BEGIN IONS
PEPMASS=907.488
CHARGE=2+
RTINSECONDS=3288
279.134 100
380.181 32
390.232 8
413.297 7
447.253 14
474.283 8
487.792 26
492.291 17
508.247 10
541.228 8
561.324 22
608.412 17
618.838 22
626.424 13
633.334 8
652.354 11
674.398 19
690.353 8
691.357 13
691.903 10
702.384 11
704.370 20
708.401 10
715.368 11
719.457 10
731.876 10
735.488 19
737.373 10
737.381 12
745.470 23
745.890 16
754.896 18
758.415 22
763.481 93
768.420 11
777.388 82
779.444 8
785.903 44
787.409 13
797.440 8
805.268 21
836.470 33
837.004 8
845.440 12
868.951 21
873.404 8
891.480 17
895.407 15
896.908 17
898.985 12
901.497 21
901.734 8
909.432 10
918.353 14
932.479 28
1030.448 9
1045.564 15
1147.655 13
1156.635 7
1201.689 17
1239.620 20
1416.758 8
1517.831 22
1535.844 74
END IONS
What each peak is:
y2 279.134
y3 380.181
b5 492.291
b9 836.470
b12 1147.655
b16 1535.844
b16^2 768.420
b5-18 474.283
b6-18 561.324
b7-18 674.398
b14-18^2 652.354
b15-18 1416.758
b16-18 1517.831
prec-17^2 898.985
Sequences that fit: {"AAHVISIGSPTLSSLTPY": "85%"}
Mods: none
Elemental formula: C82H132N20O26
Calculated mass: 1812.9622 Da
Bonds covered: 5 of 17
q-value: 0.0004

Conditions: Species sampled: Arabidopsis thaliana. Sample conditions: extract: IgG bead affinity purification, in-gel tryptic digest. The protease here was trypsin. Instrument of acquisition: maXis.